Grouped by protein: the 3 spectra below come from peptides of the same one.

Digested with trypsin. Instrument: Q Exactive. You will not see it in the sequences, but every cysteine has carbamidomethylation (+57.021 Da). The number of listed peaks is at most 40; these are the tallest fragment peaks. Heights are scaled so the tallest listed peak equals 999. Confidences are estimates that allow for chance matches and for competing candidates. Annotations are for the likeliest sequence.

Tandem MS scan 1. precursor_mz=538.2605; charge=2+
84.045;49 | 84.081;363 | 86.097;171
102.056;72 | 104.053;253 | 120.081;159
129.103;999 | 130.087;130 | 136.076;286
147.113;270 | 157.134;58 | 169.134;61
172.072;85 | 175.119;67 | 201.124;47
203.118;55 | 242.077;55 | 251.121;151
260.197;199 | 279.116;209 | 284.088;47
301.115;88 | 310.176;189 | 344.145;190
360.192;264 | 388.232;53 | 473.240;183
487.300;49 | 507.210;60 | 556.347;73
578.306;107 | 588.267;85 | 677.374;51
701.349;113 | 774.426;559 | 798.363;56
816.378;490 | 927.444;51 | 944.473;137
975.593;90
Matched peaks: 147.11 y1 +K | 310.18 y2 +Y | 473.24 y3 +Y | 588.27 y4 +D | 701.35 y5 +L | 816.38 y6 +D | 944.47 y7 +K | 129.10 y1-H2O | 130.09 y1-NH3 | 798.36 y6-H2O | 927.44 y7-NH3 | 344.15 int DLD | 507.21 int DLDY | 84.08 K-NH3 immonium | 86.10 L/I immonium | 104.05 M immonium | 136.08 Y immonium
Shortlist:
  MKDLDYYK 0.99

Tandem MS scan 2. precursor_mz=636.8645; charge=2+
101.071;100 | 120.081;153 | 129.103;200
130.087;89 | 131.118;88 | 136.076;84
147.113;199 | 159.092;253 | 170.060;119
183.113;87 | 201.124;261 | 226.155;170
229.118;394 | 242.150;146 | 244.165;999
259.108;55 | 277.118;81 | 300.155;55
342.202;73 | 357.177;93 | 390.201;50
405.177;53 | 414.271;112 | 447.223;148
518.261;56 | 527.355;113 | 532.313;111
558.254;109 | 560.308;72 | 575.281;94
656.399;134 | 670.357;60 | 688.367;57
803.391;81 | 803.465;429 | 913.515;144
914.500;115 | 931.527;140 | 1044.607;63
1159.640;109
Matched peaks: 147.11 y1 +K | 244.17 y2 +P | 414.27 y4 +GI | 527.36 y5 +L | 656.40 y6 +E | 803.47 y7 +F | 931.53 y8 +Q | 1044.61 y9 +L | 1159.64 y10 +D | 229.12 b2 +ID | 342.20 b3 +L | 129.10 y1-H2O | 130.09 y1-NH3 | 226.16 y2-H2O | 913.52 y8-H2O | 914.50 y8-NH3 | 201.12 a2 | 242.15 int LQ | 259.11 int FE-H2O | 277.12 int FE | 300.16 int ELG | 357.18 int DLQ | 390.20 int FEL | 405.18 int QFE | 447.22 int FELG | 518.26 int LQFE | 101.07 Q immonium | 120.08 F immonium
Shortlist:
  IDLQFELGIPK 0.99

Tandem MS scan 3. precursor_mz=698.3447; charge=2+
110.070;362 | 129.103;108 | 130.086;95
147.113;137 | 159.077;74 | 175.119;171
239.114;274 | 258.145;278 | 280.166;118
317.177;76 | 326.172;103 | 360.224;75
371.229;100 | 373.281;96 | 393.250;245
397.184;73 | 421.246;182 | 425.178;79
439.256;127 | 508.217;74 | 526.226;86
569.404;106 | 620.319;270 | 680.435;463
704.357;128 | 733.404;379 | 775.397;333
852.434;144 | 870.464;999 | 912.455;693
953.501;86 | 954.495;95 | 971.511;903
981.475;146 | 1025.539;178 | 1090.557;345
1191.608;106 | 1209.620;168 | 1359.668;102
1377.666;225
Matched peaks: 175.12 y1 +R | 620.32 y5 | 733.40 y6 +L | 870.46 y7 +H | 971.51 y8 +T | 1209.62 y10 +TH | 425.18 b4 | 526.23 b5 +T | 953.50 y8-H2O | 1090.56 y9-H2O | 1191.61 y10-H2O | 508.22 b5-H2O | 159.08 a2 | 397.18 a4 | 239.11 int TH | 110.07 H immonium
Shortlist:
  ADTHTHLNLSMR 0.99
Likely interfering peptide: TGVLLHANTEGGVK/2 at m/z 698.38, with 147.11 y1 | 258.15 b3 | 360.22 y4 | 371.23 b4 | 704.36 y7 | 775.40 y8 | 912.46 y9 | 1025.54 y10

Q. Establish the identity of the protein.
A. Adenosine deaminase (FUT82_15755, A0A0B7GX90, Treponema phagedenis).

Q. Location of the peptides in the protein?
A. MKDLDYYK (1-8), ADTHTHLNLSMR (13-24), IDLQFELGIPK (120-130).

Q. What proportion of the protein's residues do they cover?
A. They cover 10% of the protein, 31 of its 299 residues.